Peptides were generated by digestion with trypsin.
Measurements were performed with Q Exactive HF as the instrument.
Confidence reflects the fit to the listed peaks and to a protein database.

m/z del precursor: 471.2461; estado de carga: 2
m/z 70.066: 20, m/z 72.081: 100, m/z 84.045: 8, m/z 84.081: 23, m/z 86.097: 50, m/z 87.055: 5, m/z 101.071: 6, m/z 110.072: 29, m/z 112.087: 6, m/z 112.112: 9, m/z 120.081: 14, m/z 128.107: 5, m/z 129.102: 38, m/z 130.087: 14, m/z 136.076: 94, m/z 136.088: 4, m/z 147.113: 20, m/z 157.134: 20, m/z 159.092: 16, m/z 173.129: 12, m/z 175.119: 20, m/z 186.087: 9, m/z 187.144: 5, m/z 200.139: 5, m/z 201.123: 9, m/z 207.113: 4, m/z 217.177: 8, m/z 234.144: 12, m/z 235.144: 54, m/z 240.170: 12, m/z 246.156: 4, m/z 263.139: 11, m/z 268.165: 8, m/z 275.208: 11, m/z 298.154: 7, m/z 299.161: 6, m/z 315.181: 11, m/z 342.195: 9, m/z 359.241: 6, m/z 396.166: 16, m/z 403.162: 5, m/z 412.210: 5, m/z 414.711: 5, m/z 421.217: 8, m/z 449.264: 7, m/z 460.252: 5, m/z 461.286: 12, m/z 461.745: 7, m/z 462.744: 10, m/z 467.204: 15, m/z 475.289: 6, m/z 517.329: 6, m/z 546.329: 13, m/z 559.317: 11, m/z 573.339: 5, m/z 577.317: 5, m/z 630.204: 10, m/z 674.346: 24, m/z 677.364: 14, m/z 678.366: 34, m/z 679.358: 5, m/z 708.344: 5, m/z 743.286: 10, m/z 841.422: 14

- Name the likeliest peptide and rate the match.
  - [Gln->pyro-Glu]-QFHALQSK, probability 99%

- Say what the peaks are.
  84.045: a1
84.081: imm(K-NH3)
86.097: imm(L/I)
101.071: imm(Q)
110.072: imm(H)
120.081: imm(F)
129.102: y1-H2O
130.087: y1-NH3
147.113: y1
234.144: y2
342.195: y6++
396.166: b3
467.204: b4
475.289: y4
546.329: y5
708.344: b6